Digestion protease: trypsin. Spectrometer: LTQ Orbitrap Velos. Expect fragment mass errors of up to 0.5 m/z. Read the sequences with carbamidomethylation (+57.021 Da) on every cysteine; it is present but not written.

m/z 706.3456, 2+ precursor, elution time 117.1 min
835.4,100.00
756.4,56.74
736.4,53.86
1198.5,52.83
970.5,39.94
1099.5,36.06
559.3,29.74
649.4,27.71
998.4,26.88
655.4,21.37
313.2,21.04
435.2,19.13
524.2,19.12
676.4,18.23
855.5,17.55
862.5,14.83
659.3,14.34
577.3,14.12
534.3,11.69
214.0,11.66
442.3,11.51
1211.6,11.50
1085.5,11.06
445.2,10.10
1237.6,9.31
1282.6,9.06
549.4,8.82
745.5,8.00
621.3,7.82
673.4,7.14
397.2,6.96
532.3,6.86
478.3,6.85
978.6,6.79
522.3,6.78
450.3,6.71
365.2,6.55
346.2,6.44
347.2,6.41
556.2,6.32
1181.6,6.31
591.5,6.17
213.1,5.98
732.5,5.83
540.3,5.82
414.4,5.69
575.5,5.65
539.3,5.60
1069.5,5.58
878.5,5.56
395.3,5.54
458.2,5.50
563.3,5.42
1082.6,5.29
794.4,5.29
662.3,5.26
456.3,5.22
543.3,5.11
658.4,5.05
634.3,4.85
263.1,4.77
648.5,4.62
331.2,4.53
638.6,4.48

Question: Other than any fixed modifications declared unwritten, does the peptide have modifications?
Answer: The answer is no.

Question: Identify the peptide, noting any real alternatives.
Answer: IVNSYVSDVMER
Match confidence: 90%

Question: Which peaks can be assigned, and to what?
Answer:
213.1	b2
397.2	b4-NH3
414.4	b4
435.2	y3
534.3	y4
543.3	y9^2
549.4	a5
559.3	b5-H2O
577.3	b5
649.4	y5
658.4	b6-H2O
659.3	b6-NH3
676.4	b6
736.4	y6
745.5	b7-H2O
835.4	y7
878.5	b8
998.4	y8
1085.5	y9
1181.6	y10-H2O
1237.6	b11